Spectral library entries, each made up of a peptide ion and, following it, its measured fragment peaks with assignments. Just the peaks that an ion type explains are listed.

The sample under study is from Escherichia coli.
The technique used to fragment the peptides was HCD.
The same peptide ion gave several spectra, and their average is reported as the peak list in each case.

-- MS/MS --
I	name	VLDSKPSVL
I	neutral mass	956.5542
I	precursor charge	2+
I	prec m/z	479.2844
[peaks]
132.10 (1327) "y1"
185.16 (10000) "a2"
213.16 (2468) "b2"
231.17 (415) "y2"
266.15 (560) "PSV-18 internal"
284.16 (954) "PSV internal"
313.15 (517) "DSK-18 internal"
331.16 (416) "DSK internal"
415.25 (3916) "y4"
543.35 (433) "y5"
630.38 (1124) "y6"
709.39 (320) "b7-18"
727.40 (828) "b7"
745.41 (3542) "y7"
858.49 (1022) "y8"
Chance of being right: 0.99